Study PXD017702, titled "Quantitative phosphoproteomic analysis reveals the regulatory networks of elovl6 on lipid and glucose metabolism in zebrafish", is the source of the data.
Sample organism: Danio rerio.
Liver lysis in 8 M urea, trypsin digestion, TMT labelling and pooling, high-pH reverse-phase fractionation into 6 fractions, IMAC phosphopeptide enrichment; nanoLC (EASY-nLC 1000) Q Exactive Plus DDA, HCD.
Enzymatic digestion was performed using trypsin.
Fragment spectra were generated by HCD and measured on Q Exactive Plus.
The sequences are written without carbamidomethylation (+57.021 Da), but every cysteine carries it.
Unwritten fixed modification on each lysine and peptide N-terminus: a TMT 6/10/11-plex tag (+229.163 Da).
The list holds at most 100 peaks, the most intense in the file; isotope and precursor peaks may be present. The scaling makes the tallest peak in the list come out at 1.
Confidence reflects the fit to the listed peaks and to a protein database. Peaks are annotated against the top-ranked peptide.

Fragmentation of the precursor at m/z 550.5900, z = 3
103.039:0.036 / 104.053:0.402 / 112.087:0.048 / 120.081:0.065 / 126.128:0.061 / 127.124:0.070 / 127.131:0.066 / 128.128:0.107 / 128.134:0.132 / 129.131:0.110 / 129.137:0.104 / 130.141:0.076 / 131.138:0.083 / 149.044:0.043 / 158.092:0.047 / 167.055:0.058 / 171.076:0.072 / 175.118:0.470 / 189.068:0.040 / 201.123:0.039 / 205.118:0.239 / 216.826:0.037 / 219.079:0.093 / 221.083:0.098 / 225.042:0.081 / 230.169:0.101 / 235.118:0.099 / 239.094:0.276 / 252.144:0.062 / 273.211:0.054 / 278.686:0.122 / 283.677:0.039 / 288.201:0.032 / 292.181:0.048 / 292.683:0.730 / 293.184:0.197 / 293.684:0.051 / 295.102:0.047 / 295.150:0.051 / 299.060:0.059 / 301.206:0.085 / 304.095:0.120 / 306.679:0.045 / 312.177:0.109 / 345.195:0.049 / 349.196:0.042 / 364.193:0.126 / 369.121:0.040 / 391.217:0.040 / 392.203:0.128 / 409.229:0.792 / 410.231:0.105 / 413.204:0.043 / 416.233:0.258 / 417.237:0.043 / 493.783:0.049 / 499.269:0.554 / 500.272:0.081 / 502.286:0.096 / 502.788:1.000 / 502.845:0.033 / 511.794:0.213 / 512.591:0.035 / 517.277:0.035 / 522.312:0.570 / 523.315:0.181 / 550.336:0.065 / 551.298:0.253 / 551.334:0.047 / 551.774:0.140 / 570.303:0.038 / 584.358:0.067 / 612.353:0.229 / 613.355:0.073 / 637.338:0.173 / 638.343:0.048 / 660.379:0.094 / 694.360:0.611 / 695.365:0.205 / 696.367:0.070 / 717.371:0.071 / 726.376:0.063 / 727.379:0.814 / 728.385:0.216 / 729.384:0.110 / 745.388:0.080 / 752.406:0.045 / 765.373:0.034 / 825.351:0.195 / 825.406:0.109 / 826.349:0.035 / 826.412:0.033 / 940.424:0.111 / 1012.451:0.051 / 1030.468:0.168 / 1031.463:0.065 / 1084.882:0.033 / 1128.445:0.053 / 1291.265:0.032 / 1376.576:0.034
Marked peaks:
175.118: y1 +R
312.177: y2 +H
409.229: y3 +P
205.118: y3^2
522.312: y4 +L
637.338: y5 +D
694.360: y6 +G
825.406: y7 +M
413.204: y7^2
940.424: y8 +D
301.206: b1 +A
416.233: b2 +D
825.351: b5 +T(ph)LD
1128.445: b8 +MGD
158.092: y1-NH3
295.150: y2-NH3
391.217: y3-H2O
392.203: y3-NH3
499.269: b3-H3PO4
612.353: b4-H3PO4
727.379: b5-H3PO4
1030.468: b8-H3PO4
273.211: a1
189.068: internal-MG
235.118: internal-PH
295.102: internal-T(ph)L
304.095: internal-DMG
104.053: imm. M
112.087: imm. R-NH3
230.169: cleaved tag
126.128: tag reporter
127.124: tag reporter
127.131: tag reporter
128.128: tag reporter
128.134: tag reporter
129.131: tag reporter
129.137: tag reporter
130.141: tag reporter
131.138: tag reporter
410.231: y3 iso1
417.237: b2 iso1
500.272: b3-H3PO4 iso1
523.315: y4 iso1
613.355: b4-H3PO4 iso1
638.343: y5 iso1
695.365: y6 iso1
696.367: y6 iso2
728.385: b5-H3PO4 iso1
729.384: b5-H3PO4 iso2
826.349: b5 iso1
826.412: y7 iso1
1031.463: b8-H3PO4 iso1
Match: ADT(ph)LDMGDLPHR
Estimated confidence: high, 99%
Calculated mass: 1648.7483 Da
Precursor mass error: -0.1 ppm
Explained intensity: 63%
Cleavages seen: 10 of 11
Measured neutral mass: 1648.748 Da